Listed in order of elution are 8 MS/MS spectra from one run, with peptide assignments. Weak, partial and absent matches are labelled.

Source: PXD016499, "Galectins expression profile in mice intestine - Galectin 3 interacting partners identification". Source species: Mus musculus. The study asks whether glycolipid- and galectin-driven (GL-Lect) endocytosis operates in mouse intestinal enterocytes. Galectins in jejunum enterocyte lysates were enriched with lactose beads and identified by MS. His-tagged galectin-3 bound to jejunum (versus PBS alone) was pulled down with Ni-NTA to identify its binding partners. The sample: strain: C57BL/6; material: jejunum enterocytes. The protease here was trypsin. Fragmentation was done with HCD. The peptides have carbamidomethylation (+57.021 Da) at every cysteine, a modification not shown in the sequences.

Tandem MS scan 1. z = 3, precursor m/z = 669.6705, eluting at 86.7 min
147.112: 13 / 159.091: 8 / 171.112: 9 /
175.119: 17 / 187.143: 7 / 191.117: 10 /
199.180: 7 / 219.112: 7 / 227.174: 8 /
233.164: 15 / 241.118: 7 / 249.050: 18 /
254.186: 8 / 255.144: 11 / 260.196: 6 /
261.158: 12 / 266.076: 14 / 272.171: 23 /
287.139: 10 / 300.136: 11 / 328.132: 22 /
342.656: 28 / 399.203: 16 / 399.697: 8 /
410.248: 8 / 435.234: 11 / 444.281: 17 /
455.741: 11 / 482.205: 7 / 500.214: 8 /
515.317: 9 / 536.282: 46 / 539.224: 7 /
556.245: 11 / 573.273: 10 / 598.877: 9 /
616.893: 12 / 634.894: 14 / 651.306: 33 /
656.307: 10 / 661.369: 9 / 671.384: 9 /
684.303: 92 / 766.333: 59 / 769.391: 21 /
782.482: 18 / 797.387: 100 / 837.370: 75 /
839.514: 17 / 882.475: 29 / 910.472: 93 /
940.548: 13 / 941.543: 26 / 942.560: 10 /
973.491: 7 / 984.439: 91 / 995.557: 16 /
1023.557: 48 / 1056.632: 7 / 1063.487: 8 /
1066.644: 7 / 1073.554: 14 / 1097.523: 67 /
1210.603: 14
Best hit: [+42.0106]-RNENQLIIFADDTYPR
Confidence: moderate
Precursor neutral mass: 2005.990 Da
Matched peaks:
147.112: 13 (?) / 159.091: 8 (?) / 171.112: 9 (?) /
175.119: 17 (y1) / 187.143: 7 (?) / 191.117: 10 (internal-FA-CO) /
199.180: 7 (internal-LI-CO) / 219.112: 7 (internal-FA) / 227.174: 8 (internal-LI) /
233.164: 15 (internal-IF-CO) / 241.118: 7 (?) / 249.050: 18 (?) /
254.186: 8 (?) / 255.144: 11 (y2-NH3) / 260.196: 6 (?) /
261.158: 12 (internal-IF) / 266.076: 14 (?) / 272.171: 23 (y2) /
287.139: 10 (?) / 300.136: 11 (?) / 328.132: 22 (?) /
342.656: 28 (b5^2) / 399.203: 16 (?) / 399.697: 8 (?) /
410.248: 8 (?) / 435.234: 11 (y3) / 444.281: 17 (?) /
455.741: 11 (b7^2) / 482.205: 7 (?) / 500.214: 8 (?) /
515.317: 9 (?) / 536.282: 46 (y4) / 539.224: 7 (b4-NH3) /
556.245: 11 (b4) / 573.273: 10 (?) / 598.877: 9 (?) /
616.893: 12 (?) / 634.894: 14 (?) / 651.306: 33 (y5) /
656.307: 10 (a5) / 661.369: 9 (?) / 671.384: 9 (?) /
684.303: 92 (b5) / 766.333: 59 (y6) / 769.391: 21 (a6) /
782.482: 18 (?) / 797.387: 100 (b6) / 837.370: 75 (y7) /
839.514: 17 (?) / 882.475: 29 (a7) / 910.472: 93 (b7) /
940.548: 13 (?) / 941.543: 26 (?) / 942.560: 10 (?) /
973.491: 7 (?) / 984.439: 91 (y8) / 995.557: 16 (a8) /
1023.557: 48 (b8) / 1056.632: 7 (?) / 1063.487: 8 (?) /
1066.644: 7 (?) / 1073.554: 14 (?) / 1097.523: 67 (y9) /
1210.603: 14 (y10)

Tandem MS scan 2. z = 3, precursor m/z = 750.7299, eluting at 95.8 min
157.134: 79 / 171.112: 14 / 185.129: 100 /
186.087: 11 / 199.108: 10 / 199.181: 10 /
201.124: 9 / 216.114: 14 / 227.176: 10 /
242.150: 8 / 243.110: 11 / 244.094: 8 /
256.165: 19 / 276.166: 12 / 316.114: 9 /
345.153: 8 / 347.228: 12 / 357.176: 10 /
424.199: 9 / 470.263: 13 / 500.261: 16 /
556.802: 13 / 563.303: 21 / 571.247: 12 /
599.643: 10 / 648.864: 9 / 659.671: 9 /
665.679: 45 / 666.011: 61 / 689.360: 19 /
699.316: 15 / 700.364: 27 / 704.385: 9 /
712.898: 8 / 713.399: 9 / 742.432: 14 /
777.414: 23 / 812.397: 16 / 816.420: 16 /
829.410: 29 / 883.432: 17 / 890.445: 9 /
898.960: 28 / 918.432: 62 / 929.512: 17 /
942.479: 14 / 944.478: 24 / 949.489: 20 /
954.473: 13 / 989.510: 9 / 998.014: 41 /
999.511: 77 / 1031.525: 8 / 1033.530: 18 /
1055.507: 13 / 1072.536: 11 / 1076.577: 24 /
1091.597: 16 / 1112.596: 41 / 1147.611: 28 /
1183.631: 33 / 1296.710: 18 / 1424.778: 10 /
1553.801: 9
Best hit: unidentified
Precursor neutral mass: 2249.168 Da

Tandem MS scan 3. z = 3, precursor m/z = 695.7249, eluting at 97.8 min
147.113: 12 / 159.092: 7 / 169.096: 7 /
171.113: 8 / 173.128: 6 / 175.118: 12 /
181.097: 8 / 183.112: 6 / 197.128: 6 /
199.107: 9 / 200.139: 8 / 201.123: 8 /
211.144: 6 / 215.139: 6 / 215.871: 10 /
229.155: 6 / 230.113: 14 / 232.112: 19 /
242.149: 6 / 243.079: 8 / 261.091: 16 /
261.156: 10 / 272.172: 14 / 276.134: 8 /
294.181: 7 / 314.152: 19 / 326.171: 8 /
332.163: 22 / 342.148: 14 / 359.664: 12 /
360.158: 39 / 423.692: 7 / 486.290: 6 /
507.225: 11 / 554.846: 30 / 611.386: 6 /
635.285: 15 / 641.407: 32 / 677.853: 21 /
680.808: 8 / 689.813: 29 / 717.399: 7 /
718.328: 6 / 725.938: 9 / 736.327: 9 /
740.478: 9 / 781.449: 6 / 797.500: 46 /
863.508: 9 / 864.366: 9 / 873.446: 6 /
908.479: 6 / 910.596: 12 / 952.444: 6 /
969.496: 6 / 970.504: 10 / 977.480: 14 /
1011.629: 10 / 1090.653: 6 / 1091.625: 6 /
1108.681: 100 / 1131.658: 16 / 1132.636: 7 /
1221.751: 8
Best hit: [+26.0157]-M[+15.9949]SVFQTQLPTLGVGALKPR
Confidence: strong
Intensity explained: 65%; Precursor neutral mass: 2084.153 Da
Matched peaks:
147.113: 12 (?) / 159.092: 7 (?) / 169.096: 7 (?) /
171.113: 8 (internal-LG) / 173.128: 6 (?) / 175.118: 12 (y1) /
181.097: 8 (internal-PT-H2O) / 183.112: 6 (?) / 197.128: 6 (internal-TL-H2O) /
199.107: 9 (internal-PT) / 200.139: 8 (?) / 201.123: 8 (?) /
211.144: 6 (internal-LP) / 215.139: 6 (internal-TL) / 215.871: 10 (?) /
229.155: 6 (?) / 230.113: 14 (internal-QT) / 232.112: 19 (?) /
242.149: 6 (internal-QL) / 243.079: 8 (b2-H2O) / 261.091: 16 (b2) /
261.156: 10 (?) / 272.172: 14 (y2) / 276.134: 8 (internal-FQ) /
294.181: 7 (?) / 314.152: 19 (?) / 326.171: 8 (?) /
332.163: 22 (a3) / 342.148: 14 (b3-H2O) / 359.664: 12 (?) /
360.158: 39 (b3) / 423.692: 7 (?) / 486.290: 6 (?) /
507.225: 11 (b4) / 554.846: 30 (y11^2) / 611.386: 6 (y12^2) /
635.285: 15 (b5) / 641.407: 32 (y6) / 677.853: 21 (?) /
680.808: 8 (?) / 689.813: 29 (?) / 717.399: 7 (?) /
718.328: 6 (b6-H2O) / 725.938: 9 (y14^2) / 736.327: 9 (b6) /
740.478: 9 (y7) / 781.449: 6 (y15-NH3^2) / 797.500: 46 (y8) /
863.508: 9 (y16^2) / 864.366: 9 (?) / 873.446: 6 (?) /
908.479: 6 (?) / 910.596: 12 (y9) / 952.444: 6 (?) /
969.496: 6 (?) / 970.504: 10 (?) / 977.480: 14 (b8) /
1011.629: 10 (y10) / 1090.653: 6 (y11-H2O) / 1091.625: 6 (?) /
1108.681: 100 (y11) / 1131.658: 16 (?) / 1132.636: 7 (?) /
1221.751: 8 (y12)

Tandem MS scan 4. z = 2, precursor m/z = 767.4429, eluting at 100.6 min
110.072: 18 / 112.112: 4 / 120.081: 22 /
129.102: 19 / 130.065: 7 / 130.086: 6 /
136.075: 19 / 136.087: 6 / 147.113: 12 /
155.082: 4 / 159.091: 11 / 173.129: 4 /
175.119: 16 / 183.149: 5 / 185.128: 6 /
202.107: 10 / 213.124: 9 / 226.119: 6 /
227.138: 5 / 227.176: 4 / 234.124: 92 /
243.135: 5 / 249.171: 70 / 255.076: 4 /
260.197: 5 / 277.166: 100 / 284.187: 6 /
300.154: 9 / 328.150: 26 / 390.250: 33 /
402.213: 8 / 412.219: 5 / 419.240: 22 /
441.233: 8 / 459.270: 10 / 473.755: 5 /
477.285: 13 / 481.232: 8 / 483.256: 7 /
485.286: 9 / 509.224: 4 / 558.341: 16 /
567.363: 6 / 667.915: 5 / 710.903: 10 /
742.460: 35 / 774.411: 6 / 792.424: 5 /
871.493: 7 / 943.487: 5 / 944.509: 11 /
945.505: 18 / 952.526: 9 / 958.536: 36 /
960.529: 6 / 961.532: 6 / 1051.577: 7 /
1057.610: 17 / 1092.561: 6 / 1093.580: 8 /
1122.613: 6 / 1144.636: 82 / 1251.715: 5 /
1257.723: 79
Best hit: [+26.0157]-IHISVSEPIIPFR
Confidence: strong
Intensity explained: 58%; Precursor neutral mass: 1532.871 Da
Matched peaks:
110.072: 18 (imm(H)) / 112.112: 4 (a1) / 120.081: 22 (imm(F)) /
129.102: 19 (?) / 130.065: 7 (?) / 130.086: 6 (?) /
136.075: 19 (?) / 136.087: 6 (?) / 147.113: 12 (?) /
155.082: 4 (?) / 159.091: 11 (?) / 173.129: 4 (?) /
175.119: 16 (y1) / 183.149: 5 (?) / 185.128: 6 (?) /
202.107: 10 (?) / 213.124: 9 (?) / 226.119: 6 (?) /
227.138: 5 (?) / 227.176: 4 (internal-II) / 234.124: 92 (?) /
243.135: 5 (?) / 249.171: 70 (a2) / 255.076: 4 (?) /
260.197: 5 (?) / 277.166: 100 (b2) / 284.187: 6 (?) /
300.154: 9 (?) / 328.150: 26 (?) / 390.250: 33 (b3) /
402.213: 8 (y3-NH3) / 412.219: 5 (?) / 419.240: 22 (y3) /
441.233: 8 (?) / 459.270: 10 (b4-H2O) / 473.755: 5 (?) /
477.285: 13 (b4) / 481.232: 8 (?) / 483.256: 7 (?) /
485.286: 9 (?) / 509.224: 4 (?) / 558.341: 16 (b5-H2O) /
567.363: 6 (?) / 667.915: 5 (?) / 710.903: 10 (?) /
742.460: 35 (y6) / 774.411: 6 (b7-H2O) / 792.424: 5 (b7) /
871.493: 7 (?) / 943.487: 5 (?) / 944.509: 11 (?) /
945.505: 18 (?) / 952.526: 9 (?) / 958.536: 36 (y8) /
960.529: 6 (?) / 961.532: 6 (?) / 1051.577: 7 (?) /
1057.610: 17 (y9) / 1092.561: 6 (?) / 1093.580: 8 (?) /
1122.613: 6 (?) / 1144.636: 82 (y10) / 1251.715: 5 (?) /
1257.723: 79 (y11)

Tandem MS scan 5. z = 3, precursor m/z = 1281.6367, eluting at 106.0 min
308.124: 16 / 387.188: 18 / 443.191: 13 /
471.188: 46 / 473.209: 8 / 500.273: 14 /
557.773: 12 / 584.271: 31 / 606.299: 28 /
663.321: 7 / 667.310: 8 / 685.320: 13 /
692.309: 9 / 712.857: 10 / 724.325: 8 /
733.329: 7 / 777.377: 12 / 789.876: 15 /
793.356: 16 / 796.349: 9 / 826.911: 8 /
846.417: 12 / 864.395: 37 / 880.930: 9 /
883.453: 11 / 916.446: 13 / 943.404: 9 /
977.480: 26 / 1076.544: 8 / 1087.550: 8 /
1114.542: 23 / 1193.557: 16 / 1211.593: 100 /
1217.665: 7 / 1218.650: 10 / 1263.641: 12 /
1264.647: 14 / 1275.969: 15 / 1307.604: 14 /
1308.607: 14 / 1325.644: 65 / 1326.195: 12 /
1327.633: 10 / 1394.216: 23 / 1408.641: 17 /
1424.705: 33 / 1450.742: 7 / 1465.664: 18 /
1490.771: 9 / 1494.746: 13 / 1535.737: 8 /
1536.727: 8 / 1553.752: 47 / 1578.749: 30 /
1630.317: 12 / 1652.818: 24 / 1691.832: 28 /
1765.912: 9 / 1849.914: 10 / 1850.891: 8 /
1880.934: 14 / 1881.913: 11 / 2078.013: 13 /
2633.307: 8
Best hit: EGVYITEEIHNTGLLSALDLVEVNPHLATSEEEAK with a sodium ion in place of a proton (+21.982 Da); the site is not settled
Confidence: strong
Other candidates: GEVYITEEIHNTGLLSALDLVEVNPHLATSEEEAK + a sodium ion in place of a proton (+21.982 Da) (site open) [very weak]
The peaks leave doubt about the order of one residue pair.
Precursor neutral mass: 3841.888 Da
Matched peaks (top candidate):
308.124: 16 (b3) / 387.188: 18 (internal-SALD) / 443.191: 13 (a4) /
471.188: 46 (b4) / 473.209: 8 (?) / 500.273: 14 (?) /
557.773: 12 (y10^2) / 584.271: 31 (b5) / 606.299: 28 (y11^2) /
663.321: 7 (y12^2) / 667.310: 8 (b6-H2O) / 685.320: 13 (b6) /
692.309: 9 (y6) / 712.857: 10 (y13^2) / 724.325: 8 (b13-H2O^2) /
733.329: 7 (b13^2) / 777.377: 12 (y14^2) / 789.876: 15 (b14^2) /
793.356: 16 (y7) / 796.349: 9 (b7-H2O) / 826.911: 8 (y15^2) /
846.417: 12 (b15^2) / 864.395: 37 (y8) / 880.930: 9 (b16-H2O^2) /
883.453: 11 (y16^2) / 916.446: 13 (b17-H2O^2) / 943.404: 9 (b8) /
977.480: 26 (y9) / 1076.544: 8 (y20^2) / 1087.550: 8 (b20-NH3^2) /
1114.542: 23 (y10) / 1193.557: 16 (b10) / 1211.593: 100 (y11) /
1217.665: 7 (?) / 1218.650: 10 (?) / 1263.641: 12 (?) /
1264.647: 14 (?) / 1275.969: 15 (precursor-NH3^3) / 1307.604: 14 (b11) /
1308.607: 14 (y12-NH3) / 1325.644: 65 (y12) / 1326.195: 12 (?) /
1327.633: 10 (?) / 1394.216: 23 (y26^2) / 1408.641: 17 (b12) /
1424.705: 33 (y13) / 1450.742: 7 (y27^2) / 1465.664: 18 (b13) /
1490.771: 9 (?) / 1494.746: 13 (?) / 1535.737: 8 (y14-H2O) /
1536.727: 8 (y14-NH3) / 1553.752: 47 (y14) / 1578.749: 30 (b14) /
1630.317: 12 (y30^2) / 1652.818: 24 (y15) / 1691.832: 28 (b15) /
1765.912: 9 (y16) / 1849.914: 10 (b17) / 1850.891: 8 (?) /
1880.934: 14 (y17) / 1881.913: 11 (?) / 2078.013: 13 (b19) /
2633.307: 8 (y25-NH3)

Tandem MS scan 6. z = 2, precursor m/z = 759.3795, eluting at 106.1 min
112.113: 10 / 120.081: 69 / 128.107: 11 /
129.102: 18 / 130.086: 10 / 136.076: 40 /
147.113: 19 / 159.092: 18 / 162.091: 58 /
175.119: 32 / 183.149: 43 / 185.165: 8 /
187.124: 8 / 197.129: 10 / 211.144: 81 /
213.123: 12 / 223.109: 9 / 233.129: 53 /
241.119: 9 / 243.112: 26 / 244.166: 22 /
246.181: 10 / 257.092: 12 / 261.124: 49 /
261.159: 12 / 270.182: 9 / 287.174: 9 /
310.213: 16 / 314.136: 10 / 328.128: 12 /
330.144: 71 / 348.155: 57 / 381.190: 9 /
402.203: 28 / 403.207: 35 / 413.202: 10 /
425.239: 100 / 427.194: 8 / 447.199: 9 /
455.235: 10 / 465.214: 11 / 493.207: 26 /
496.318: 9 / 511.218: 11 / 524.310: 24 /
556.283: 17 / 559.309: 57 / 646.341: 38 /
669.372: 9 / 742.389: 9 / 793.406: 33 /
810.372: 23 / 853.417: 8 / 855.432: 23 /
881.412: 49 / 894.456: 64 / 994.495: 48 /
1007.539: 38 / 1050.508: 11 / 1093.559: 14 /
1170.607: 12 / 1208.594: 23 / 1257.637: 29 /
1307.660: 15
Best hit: [+42.0106]-FASYLTFSPSEVK
Confidence: moderate
Precursor neutral mass: 1516.744 Da
Matched peaks:
112.113: 10 (?) / 120.081: 69 (imm(F)) / 128.107: 11 (?) /
129.102: 18 (y1-H2O) / 130.086: 10 (y1-NH3) / 136.076: 40 (imm(Y)) /
147.113: 19 (y1) / 159.092: 18 (?) / 162.091: 58 (a1) /
175.119: 32 (?) / 183.149: 43 (?) / 185.165: 8 (?) /
187.124: 8 (?) / 197.129: 10 (?) / 211.144: 81 (?) /
213.123: 12 (?) / 223.109: 9 (?) / 233.129: 53 (a2) /
241.119: 9 (?) / 243.112: 26 (b2-H2O) / 244.166: 22 (?) /
246.181: 10 (y2) / 257.092: 12 (?) / 261.124: 49 (b2) /
261.159: 12 (?) / 270.182: 9 (?) / 287.174: 9 (?) /
310.213: 16 (?) / 314.136: 10 (internal-PSE) / 328.128: 12 (?) /
330.144: 71 (b3-H2O) / 348.155: 57 (b3) / 381.190: 9 (?) /
402.203: 28 (?) / 403.207: 35 (?) / 413.202: 10 (internal-PSEV) /
425.239: 100 (?) / 427.194: 8 (?) / 447.199: 9 (?) /
455.235: 10 (?) / 465.214: 11 (?) / 493.207: 26 (b4-H2O) /
496.318: 9 (?) / 511.218: 11 (b4) / 524.310: 24 (?) /
556.283: 17 (?) / 559.309: 57 (y5) / 646.341: 38 (y6) /
669.372: 9 (?) / 742.389: 9 (?) / 793.406: 33 (y7) /
810.372: 23 (?) / 853.417: 8 (?) / 855.432: 23 (?) /
881.412: 49 (?) / 894.456: 64 (y8) / 994.495: 48 (?) /
1007.539: 38 (y9) / 1050.508: 11 (?) / 1093.559: 14 (?) /
1170.607: 12 (y10) / 1208.594: 23 (?) / 1257.637: 29 (y11) /
1307.660: 15 (?)

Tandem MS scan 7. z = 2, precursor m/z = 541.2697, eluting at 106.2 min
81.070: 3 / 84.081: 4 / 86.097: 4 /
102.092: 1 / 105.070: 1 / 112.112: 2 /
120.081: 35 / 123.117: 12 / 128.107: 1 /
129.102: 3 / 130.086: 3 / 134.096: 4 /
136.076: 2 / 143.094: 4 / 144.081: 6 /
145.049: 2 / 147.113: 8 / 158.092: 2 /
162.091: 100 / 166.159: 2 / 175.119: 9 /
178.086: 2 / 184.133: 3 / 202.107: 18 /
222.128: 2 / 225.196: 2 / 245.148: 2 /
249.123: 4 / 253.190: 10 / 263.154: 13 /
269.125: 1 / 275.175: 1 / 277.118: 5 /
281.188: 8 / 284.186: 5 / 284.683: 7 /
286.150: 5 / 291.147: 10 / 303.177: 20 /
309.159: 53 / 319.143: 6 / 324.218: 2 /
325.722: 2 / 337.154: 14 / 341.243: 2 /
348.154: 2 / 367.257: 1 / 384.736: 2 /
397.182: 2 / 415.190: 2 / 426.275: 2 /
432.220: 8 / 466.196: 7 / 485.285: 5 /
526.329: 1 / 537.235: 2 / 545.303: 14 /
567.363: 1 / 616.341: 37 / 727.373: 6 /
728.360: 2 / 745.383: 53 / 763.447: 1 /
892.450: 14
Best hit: [+42.0106]-FFEALEQR
Confidence: strong
Intensity explained: 71%; Precursor neutral mass: 1080.525 Da
Matched peaks:
81.070: 3 (?) / 84.081: 4 (?) / 86.097: 4 (imm(L/I)) /
102.092: 1 (?) / 105.070: 1 (?) / 112.112: 2 (?) /
120.081: 35 (imm(F)) / 123.117: 12 (?) / 128.107: 1 (?) /
129.102: 3 (?) / 130.086: 3 (?) / 134.096: 4 (?) /
136.076: 2 (?) / 143.094: 4 (?) / 144.081: 6 (?) /
145.049: 2 (?) / 147.113: 8 (?) / 158.092: 2 (y1-NH3) /
162.091: 100 (a1) / 166.159: 2 (?) / 175.119: 9 (y1) /
178.086: 2 (?) / 184.133: 3 (?) / 202.107: 18 (?) /
222.128: 2 (?) / 225.196: 2 (?) / 245.148: 2 (?) /
249.123: 4 (internal-FE-CO) / 253.190: 10 (?) / 263.154: 13 (?) /
269.125: 1 (?) / 275.175: 1 (?) / 277.118: 5 (internal-FE) /
281.188: 8 (?) / 284.186: 5 (?) / 284.683: 7 (?) /
286.150: 5 (y2-NH3) / 291.147: 10 (?) / 303.177: 20 (y2) /
309.159: 53 (a2) / 319.143: 6 (b2-H2O) / 324.218: 2 (?) /
325.722: 2 (?) / 337.154: 14 (b2) / 341.243: 2 (?) /
348.154: 2 (internal-FEA) / 367.257: 1 (?) / 384.736: 2 (?) /
397.182: 2 (?) / 415.190: 2 (y3-NH3) / 426.275: 2 (?) /
432.220: 8 (y3) / 466.196: 7 (b3) / 485.285: 5 (?) /
526.329: 1 (?) / 537.235: 2 (b4) / 545.303: 14 (y4) /
567.363: 1 (?) / 616.341: 37 (y5) / 727.373: 6 (y6-H2O) /
728.360: 2 (y6-NH3) / 745.383: 53 (y6) / 763.447: 1 (?) /
892.450: 14 (y7)

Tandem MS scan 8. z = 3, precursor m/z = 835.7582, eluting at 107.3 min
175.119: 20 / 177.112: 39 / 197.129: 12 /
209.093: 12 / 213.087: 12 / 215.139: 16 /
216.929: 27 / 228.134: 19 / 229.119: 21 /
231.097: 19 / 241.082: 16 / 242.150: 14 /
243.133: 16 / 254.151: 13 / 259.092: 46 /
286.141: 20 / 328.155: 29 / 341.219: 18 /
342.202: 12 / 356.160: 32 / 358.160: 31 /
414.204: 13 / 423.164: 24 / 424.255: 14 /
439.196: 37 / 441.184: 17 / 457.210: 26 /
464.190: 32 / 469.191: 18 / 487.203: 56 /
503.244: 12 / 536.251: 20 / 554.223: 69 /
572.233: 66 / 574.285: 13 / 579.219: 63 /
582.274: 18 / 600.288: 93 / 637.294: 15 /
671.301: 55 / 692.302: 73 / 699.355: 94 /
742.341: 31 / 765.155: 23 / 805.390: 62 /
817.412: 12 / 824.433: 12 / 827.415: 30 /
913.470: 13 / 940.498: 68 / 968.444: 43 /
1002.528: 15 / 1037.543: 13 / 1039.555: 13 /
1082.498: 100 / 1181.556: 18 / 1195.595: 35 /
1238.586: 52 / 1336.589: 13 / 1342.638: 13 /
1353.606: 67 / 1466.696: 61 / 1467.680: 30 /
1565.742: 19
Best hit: [+42.0106]-SEVELVQLVIDGVNYLIDCER
Confidence: moderate
Precursor neutral mass: 2504.253 Da
Matched peaks:
175.119: 20 (y1) / 177.112: 39 (?) / 197.129: 12 (?) /
209.093: 12 (?) / 213.087: 12 (?) / 215.139: 16 (internal-EL-CO) /
216.929: 27 (?) / 228.134: 19 (internal-VQ) / 229.119: 21 (internal-EV) /
231.097: 19 (a2) / 241.082: 16 (b2-H2O) / 242.150: 14 (internal-QL) /
243.133: 16 (internal-EL) / 254.151: 13 (?) / 259.092: 46 (b2) /
286.141: 20 (internal-IDG) / 328.155: 29 (?) / 341.219: 18 (internal-LVQ) /
342.202: 12 (internal-VEL) / 356.160: 32 (?) / 358.160: 31 (b3) /
414.204: 13 (?) / 423.164: 24 (?) / 424.255: 14 (?) /
439.196: 37 (?) / 441.184: 17 (?) / 457.210: 26 (?) /
464.190: 32 (y3) / 469.191: 18 (b4-H2O) / 487.203: 56 (b4) /
503.244: 12 (?) / 536.251: 20 (?) / 554.223: 69 (?) /
572.233: 66 (?) / 574.285: 13 (?) / 579.219: 63 (y4) /
582.274: 18 (b5-H2O) / 600.288: 93 (b5) / 637.294: 15 (?) /
671.301: 55 (?) / 692.302: 73 (y5) / 699.355: 94 (b6) /
742.341: 31 (?) / 765.155: 23 (?) / 805.390: 62 (y6) /
817.412: 12 (?) / 824.433: 12 (?) / 827.415: 30 (b7) /
913.470: 13 (?) / 940.498: 68 (b8) / 968.444: 43 (y7) /
1002.528: 15 (?) / 1037.543: 13 (?) / 1039.555: 13 (b9) /
1082.498: 100 (y8) / 1181.556: 18 (y9) / 1195.595: 35 (?) /
1238.586: 52 (y10) / 1336.589: 13 (y11-NH3) / 1342.638: 13 (?) /
1353.606: 67 (y11) / 1466.696: 61 (y12) / 1467.680: 30 (?) /
1565.742: 19 (y13)